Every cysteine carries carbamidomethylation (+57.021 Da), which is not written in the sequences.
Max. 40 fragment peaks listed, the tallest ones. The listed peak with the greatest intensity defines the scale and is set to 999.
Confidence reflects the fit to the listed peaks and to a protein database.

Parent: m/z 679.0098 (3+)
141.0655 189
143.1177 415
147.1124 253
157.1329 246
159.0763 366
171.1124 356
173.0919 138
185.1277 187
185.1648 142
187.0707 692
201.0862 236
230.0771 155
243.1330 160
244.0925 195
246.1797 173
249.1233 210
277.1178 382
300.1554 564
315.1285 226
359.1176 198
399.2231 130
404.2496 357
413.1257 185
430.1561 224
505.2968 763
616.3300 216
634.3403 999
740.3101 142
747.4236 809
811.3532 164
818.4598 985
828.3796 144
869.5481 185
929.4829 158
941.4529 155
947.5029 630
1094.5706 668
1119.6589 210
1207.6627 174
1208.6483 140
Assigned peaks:
y1 +K: 147.11
y2 +V: 246.18
y4 +GT: 404.25
y5 +T: 505.30
y6 +E: 634.34
y7 +L: 747.42
y8 +A: 818.46
y9 +E: 947.50
y10 +F: 1094.57
y11 +L: 1207.66
b2 +GE: 187.07
b3 +L: 300.16
b4 +V: 399.22
b8: 828.38
b9 +L: 941.45
y6-H2O: 616.33
b7-NH3: 740.31
b8-NH3: 811.35
a2: 159.08
int(AL-CO): 157.13
int(EA-CO): 173.09
int(AL): 185.13
int(EA): 201.09
int(DN): 230.08
int(EL): 243.13
int(NE): 244.09
int(FE-CO): 249.12
int(FE): 277.12
int(NEA): 315.13
int(DNE): 359.12
int(DNEA): 430.16
Shortlist:
1. GELVDNEALFEALETGTVK (prob. 99%)
Mods: none | Elemental formula: C89H143N21O33 | Theoretical neutral mass: 2034.0157 Da | Share of listed intensity explained: 85% | Backbone bonds with an ion: 13 of 18 | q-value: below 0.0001 | Neutral mass: 2034.008 Da

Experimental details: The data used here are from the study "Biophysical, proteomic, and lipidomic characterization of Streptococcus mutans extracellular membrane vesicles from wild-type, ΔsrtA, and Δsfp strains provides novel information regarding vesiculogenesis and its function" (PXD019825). This one is from Streptococcus mutans serotype C. Conditions of this sample: material: cytoplasmic membrane; medium: Terleckyj defined medium; genotype: sfp deletion. Protein cleavage by trypsin. Mass spectrometer used: Q Exactive HF.